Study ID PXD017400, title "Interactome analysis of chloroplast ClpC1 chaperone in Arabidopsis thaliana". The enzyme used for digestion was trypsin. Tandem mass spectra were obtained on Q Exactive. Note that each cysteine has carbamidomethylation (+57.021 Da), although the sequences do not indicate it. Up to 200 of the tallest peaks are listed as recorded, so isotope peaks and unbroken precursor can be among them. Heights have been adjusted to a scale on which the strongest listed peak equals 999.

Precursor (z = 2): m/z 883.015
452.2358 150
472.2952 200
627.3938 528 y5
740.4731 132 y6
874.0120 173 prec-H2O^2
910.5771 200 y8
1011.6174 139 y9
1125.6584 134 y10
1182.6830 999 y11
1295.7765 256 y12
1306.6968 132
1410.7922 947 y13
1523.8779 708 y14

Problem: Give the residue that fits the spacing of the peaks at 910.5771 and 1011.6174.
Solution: The gap equals 101.0403 and corresponds to threonine (T), which has a residue mass of 101.0477.

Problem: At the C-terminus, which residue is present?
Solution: The residue is arginine (R).

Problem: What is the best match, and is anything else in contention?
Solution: QIIDLGNTGLLPLEIR 99%

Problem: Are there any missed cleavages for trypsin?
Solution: Zero.

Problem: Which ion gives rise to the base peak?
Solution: The peak at m/z 1182.6830 is assigned to y11, which represents the last 11 residues (GNTGLLPLEIR), charge 1+.